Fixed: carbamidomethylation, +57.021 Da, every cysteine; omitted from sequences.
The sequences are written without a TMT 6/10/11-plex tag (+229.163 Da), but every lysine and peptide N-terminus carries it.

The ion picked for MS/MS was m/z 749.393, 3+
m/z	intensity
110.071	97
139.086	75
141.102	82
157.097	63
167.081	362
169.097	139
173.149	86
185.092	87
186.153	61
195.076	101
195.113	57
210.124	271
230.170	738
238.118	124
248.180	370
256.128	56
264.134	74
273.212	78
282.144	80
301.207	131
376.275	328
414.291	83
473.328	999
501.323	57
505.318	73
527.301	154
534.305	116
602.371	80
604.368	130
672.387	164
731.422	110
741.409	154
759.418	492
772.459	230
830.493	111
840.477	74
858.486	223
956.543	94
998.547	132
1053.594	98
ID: ALSGGGSVAS[Phospho]PPPSPAMPK
Confidence in the match: very strong
Formula: C90[13C]8H163N22[15N]2O31PS | Matched intensity: 81% | Backbone bonds with an ion: 12 of 18 | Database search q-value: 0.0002 | Protein: GRB10-interacting GYF protein 1 (GIGYF1, O75420) | Residues: 15-33 | Order taken from the database: A9-P11, P13-S14, P15-A16
Annotated peaks:
- y1, 376.275
- y2, 473.328
- y3, 604.368
- y5, 772.459
- y7, 956.543
- y8, 1053.594
- y8^2+, 527.301
- b1, 301.207
- b2, 414.291
- b3, 501.323
- b6, 672.387
- b7, 759.418
- b8, 858.486
- b7-18, 741.409
- b8-18, 840.477
- b10-98, 998.547
- a1, 273.212
- a7, 731.422
- a8, 830.493
- int. PA-28, 141.102
- int. PS-28, 157.097
- int. PS-18, 167.081
- int. PA, 169.097
- int. PS, 185.092
- int. PP, 195.113
- int. SPA-18, 238.118
- int. SPA, 256.128
- int. PPS-18, 264.134
- int. PPS, 282.144
- tag ion, 230.170

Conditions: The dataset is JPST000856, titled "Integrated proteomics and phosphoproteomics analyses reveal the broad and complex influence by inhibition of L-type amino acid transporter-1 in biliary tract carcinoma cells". Source species: Homo sapiens. Digested with trypsin. The mass spectrometer used for acquisition was Q Exactive.